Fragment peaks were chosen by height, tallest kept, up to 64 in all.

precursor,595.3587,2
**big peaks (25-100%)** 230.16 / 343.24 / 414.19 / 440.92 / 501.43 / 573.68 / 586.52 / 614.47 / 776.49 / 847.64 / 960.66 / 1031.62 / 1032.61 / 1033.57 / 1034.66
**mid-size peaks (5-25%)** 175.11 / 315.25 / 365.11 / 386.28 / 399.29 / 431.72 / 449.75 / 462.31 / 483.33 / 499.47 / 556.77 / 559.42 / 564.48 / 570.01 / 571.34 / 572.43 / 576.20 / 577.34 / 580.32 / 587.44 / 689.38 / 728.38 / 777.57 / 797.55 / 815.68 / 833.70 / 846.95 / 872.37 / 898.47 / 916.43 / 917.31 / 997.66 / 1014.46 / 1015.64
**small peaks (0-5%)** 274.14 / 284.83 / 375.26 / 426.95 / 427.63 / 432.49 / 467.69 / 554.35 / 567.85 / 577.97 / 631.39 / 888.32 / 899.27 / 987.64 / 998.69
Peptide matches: {"(tmt)-LASINSTVR": 0.99}
Chemical formula: C48[13C]4H93N14[15N]O16 | Calculated monoisotopic mass: 1188.7029 Da | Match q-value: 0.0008 | Taxon: Homo sapiens | Precursor neutral mass: 1188.703 Da | Stretches of unproven order: none
Fragment annotation: y1 (175.11), y2 (274.14), a1 (315.25), b1 (343.24), y3 (375.26), a2 (386.28), b2 (414.19), y4 (462.31), b3-18 (483.33), b3 (501.43), y5 (576.20), precursor-18(2+) (586.52), b4 (614.47), y6 (689.38), b5 (728.38), y7 (776.49), y7 isotope (777.57), b6-18 (797.55), b6 (815.68), y8 (847.64), b7-18 (898.47), b7 (916.43), b7 isotope (917.31), a8 (987.64), b8-18 (997.66), b8 (1015.64)

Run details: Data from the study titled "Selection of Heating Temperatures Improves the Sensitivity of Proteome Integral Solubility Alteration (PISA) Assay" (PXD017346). organism=Homo sapiens. Sample details: material: cell line lysate. The digest was prepared with trypsin. Fragmentation: CID; instrument: Orbitrap Fusion. The fragment scans are low resolution (about ±0.5 m/z).